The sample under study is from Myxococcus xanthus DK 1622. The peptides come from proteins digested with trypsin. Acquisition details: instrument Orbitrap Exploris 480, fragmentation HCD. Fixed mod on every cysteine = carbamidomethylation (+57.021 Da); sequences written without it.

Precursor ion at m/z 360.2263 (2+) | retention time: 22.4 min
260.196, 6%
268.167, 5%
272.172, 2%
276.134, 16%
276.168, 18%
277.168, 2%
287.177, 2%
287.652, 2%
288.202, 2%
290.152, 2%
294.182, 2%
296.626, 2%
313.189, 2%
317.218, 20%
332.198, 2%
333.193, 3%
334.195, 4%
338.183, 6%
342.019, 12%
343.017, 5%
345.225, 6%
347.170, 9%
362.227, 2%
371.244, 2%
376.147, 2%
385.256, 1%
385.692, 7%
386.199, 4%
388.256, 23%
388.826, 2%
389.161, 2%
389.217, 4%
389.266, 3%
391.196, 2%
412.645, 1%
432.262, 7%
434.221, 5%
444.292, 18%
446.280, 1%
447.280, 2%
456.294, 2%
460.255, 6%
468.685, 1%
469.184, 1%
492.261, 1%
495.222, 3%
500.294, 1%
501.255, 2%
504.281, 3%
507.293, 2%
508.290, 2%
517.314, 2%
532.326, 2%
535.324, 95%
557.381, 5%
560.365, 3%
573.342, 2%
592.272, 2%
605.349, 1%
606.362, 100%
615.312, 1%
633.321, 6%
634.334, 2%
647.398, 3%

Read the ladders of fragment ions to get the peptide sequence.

Precursor m/z = 360.2263, charge = 2+, neutral mass = 718.438 Da.

We read the y series from the C-terminus, starting from water plus a proton (19.018):
y2 260.196: +241.178 = a gap that fits K + L/I (order open)
y3 317.218: +57.022 = G
y4 388.256: +71.038 = A
y5 535.324: +147.068 = F
y6 606.362: +71.038 = A
Last y ion to whole peptide (MH+): 113.08 = L/I

From a start of one proton (1.007), the b ions read from the N-terminal end:
b? 332.198: +331.191 = a gap, left open
b? 460.255: +128.057 = a gap that fits Q, or A + G (order open)
b? 573.342: +113.087 = L/I
What remains between the final b ion and the whole peptide (MH+, less water)? 128.09 = K

With a calculated mass of 718.438 Da, LAFAGIK is the matched peptide. Caveat: nothing in these steps tells L from I.

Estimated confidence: confident
Peak labels: 260.196 [y2], 268.167 [y5²⁺], 276.134 [int(FAG)], 290.152 [int(AFA)], 317.218 [y3], 332.198 [b3], 347.170 [int(AFAG)], 388.256 [y4], 389.217 [int(FAGI)], 432.262 [a5], 460.255 [b5], 535.324 [y5], 573.342 [b6], 606.362 [y6]